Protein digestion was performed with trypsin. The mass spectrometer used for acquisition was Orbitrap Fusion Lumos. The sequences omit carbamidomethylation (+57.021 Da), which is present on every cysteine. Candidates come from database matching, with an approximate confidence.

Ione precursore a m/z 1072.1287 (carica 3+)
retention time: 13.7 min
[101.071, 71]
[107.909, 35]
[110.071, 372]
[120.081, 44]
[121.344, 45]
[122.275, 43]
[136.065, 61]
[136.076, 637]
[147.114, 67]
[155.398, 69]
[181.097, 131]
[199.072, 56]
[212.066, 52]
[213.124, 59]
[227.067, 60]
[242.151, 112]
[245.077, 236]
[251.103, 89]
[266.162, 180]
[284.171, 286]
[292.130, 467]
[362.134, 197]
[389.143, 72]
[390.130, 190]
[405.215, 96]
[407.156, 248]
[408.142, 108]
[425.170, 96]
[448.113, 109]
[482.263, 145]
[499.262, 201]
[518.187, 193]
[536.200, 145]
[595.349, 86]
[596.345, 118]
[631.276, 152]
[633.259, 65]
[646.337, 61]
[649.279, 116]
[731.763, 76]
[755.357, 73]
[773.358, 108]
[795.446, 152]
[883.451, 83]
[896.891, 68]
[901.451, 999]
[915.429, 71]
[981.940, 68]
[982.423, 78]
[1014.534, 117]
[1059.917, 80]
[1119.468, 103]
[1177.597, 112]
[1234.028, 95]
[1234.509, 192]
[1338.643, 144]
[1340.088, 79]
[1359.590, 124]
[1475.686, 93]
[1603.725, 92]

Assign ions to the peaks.
147.114 y1+; 284.171 y2+; 499.262 y4+; 646.337 y5+; 901.451 y8+; 1014.534 y9+; 1177.597 y10+; 1603.725 y13+; 1234.028 y20++; 1340.088 y22++; 245.077 b2+; 408.142 b3+; 536.200 b4+; 649.279 b5+; 266.162 y2-H2O+; 883.451 y8-H2O+; 227.067 b2-H2O+; 390.130 b3-H2O+; 518.187 b4-H2O+; 631.276 b5-H2O+; 242.151 internal QL; 292.130 internal YQ; 405.215 internal YQL; 407.156 internal DYQ; 448.113 internal CDGD; 101.071 imm. Q; 110.071 imm. H; 120.081 imm. F; 136.076 imm. Y

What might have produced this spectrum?
EDYQLVMVCDGDWEHCYLPSAFSQHK (confidence 0.99)

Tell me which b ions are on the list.
b2, b3, b4 and b5.

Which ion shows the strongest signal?
m/z: 901.451 | Ion: y8+ | Description: the last 8 residues (PSAFSQHK), charge 1+

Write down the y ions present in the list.
y1, y2, y4, y5, y8, y9, y10, y13, y20 and y22.